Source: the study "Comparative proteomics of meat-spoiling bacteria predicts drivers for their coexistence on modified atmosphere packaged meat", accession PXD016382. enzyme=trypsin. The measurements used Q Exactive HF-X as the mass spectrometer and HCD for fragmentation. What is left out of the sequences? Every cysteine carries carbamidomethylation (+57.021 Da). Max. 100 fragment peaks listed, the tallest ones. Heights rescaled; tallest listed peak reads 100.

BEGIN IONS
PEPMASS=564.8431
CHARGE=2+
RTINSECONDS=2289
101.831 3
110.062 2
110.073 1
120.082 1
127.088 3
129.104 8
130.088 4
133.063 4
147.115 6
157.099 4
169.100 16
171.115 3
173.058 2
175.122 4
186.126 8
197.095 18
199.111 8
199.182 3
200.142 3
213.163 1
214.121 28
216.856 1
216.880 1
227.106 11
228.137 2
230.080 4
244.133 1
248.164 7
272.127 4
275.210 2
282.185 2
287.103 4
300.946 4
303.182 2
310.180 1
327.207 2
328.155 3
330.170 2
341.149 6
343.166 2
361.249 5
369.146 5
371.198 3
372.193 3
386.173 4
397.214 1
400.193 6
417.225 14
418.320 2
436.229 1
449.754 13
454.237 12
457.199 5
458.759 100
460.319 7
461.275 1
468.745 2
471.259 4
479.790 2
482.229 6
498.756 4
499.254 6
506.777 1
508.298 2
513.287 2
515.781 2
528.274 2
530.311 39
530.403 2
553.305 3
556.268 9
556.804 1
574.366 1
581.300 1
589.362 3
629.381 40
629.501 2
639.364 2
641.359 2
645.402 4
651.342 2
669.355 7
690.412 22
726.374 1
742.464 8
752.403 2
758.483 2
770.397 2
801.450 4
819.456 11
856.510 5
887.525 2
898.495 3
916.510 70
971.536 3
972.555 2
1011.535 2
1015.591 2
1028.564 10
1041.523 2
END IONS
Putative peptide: LGAELALADKK (90%)
Modifications: none | Matched intensity: 6% | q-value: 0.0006 | Protein: UTP--glucose-1-phosphate uridylyltransferase (galU, A0AAW9JYN3) | Taxon: Carnobacterium maltaromaticum | Measured neutral mass: 1127.672 Da | Order taken from the database: A8-D9
Peak labels: y1 +K 147.115, y2 +K 275.210, y4 +AD 461.275, y5 +L 574.366, y6 +A 645.402, y7 +L 758.483, y8 +E 887.525, y9(2+) +A 479.790, y10 +G 1015.591, y10(2+) 508.298, b2 +LG 171.115, b4 +AE 371.198, y1-18 129.104, y1-17 130.088
Probably co-isolated: VNPETEVLTK (2+, m/z 565.32): b2 214.121, y2 248.164, y3 361.249, y4 460.319, y5 589.362, y6 690.412, y7 819.456, y8 916.510